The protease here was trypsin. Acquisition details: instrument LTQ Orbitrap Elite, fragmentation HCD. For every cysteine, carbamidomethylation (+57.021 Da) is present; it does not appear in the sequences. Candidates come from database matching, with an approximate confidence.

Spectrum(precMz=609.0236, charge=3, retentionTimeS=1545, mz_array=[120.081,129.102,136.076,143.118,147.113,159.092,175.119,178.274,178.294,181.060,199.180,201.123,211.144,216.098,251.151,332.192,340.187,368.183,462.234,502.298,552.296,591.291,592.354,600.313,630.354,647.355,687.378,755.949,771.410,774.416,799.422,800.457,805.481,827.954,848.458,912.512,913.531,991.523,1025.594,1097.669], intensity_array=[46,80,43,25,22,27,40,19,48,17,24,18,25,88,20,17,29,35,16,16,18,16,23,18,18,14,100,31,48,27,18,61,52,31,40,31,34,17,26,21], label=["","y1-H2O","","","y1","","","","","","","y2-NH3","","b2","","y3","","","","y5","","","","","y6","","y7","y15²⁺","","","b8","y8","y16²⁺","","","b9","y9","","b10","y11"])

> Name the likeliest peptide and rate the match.
SQVGDLKALILGQAVNAK
Match probability: 99%